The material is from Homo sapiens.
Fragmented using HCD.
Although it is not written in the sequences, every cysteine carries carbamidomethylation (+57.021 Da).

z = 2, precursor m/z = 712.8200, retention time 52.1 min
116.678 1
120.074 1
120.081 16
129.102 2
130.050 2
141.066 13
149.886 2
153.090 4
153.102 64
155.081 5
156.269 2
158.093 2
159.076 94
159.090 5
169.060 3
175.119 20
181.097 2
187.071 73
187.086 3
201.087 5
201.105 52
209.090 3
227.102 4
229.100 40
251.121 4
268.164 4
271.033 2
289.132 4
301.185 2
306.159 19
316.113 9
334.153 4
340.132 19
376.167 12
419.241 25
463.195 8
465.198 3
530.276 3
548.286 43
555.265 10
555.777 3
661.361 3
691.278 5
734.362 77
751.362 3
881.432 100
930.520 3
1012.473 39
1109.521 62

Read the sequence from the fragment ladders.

Precursor m/z = 712.8200, charge = 2+, neutral mass = 1423.625 Da.

The y series is read from the C-terminus and starts from water plus a proton (19.018):
y1 175.119: +156.101 = R
y2 306.159: +131.040 = M
y3 419.241: +113.082 = L/I
y4 548.286: +129.045 = E
y5 734.362: +186.076 = W
y6 881.432: +147.070 = F
y7 1012.473: +131.041 = M
y8 1109.521: +97.048 = P
Step from the final y ion to the whole peptide (MH+): 315.11 = tentatively E + W, order unknown

b-ion ladder, read starting at the N-terminus, from a single proton (1.007):
b 187.071: +186.064 = tentatively W, or A + D, or E + G, order unknown
b 316.113: +129.042 = E
b 691.278: +375.165 = a gap, not read here

Combined: <gap 186.064>EPMFWELMR. These steps give only the mass of each gap. L = Leu or Ile.

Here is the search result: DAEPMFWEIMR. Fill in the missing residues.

Gap 186.064 -> DA (186.064)
Whole peptide: calculated 1423.626 Da, measured 1423.625.

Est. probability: 0.99
Peaks accounted for: {"y_1": 175.119, "y_2": 306.159, "y_3": 419.241, "y_4": 548.286, "y_5": 734.362, "y_6": 881.432, "y_7": 1012.473, "y_8": 1109.521, "y_8(2+)": 555.265, "b_2": 187.071, "b_3": 316.113, "b_6": 691.278, "y_1-NH3": 158.093, "y_2-NH3": 289.132, "y_4-H2O": 530.276, "b_2-H2O": 169.060, "a_2": 159.076, "internal-AE": 201.087, "internal-PM-CO": 201.105, "internal-EP-H2O": 209.090, "internal-EP": 227.102, "internal-PM": 229.100, "internal-FW": 334.153, "internal-PMF": 376.167, "internal-FWE": 463.195, "internal-MFW": 465.198, "immonium F": 120.081, "immonium W": 159.090}